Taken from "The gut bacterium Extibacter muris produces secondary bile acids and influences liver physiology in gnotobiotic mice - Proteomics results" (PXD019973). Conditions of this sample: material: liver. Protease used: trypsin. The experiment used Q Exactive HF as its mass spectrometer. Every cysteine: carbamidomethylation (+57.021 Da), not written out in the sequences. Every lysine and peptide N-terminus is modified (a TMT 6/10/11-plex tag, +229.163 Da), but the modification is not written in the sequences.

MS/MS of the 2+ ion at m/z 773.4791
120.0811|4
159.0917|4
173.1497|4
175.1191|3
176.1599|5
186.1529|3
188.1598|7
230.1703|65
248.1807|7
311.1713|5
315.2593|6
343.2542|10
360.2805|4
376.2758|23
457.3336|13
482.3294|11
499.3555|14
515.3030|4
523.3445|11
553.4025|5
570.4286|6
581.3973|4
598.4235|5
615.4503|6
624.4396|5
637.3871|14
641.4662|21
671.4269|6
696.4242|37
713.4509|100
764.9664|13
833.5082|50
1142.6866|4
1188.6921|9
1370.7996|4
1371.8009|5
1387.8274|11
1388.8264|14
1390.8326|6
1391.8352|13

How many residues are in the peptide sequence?
Residues: 9.

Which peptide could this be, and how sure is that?
1. LRVDPVNFK | confident

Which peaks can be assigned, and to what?
y1 at 376.2758, y2 at 523.3445, y3 at 637.3871, y5 at 833.5082, b1 at 343.2542, b2 at 499.3555, b3 at 598.4235, b4 at 713.4509, y7-H2O^2+ at 515.3030, b2-NH3 at 482.3294, b3-NH3 at 581.3973, b4-NH3 at 696.4242, a1 at 315.2593, a3 at 570.4286, parent-NH3^2+ at 764.9664, int. PVN at 311.1713, F immonium at 120.0811, cleaved tag at 230.1703

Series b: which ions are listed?
b1, b2, b3 and b4.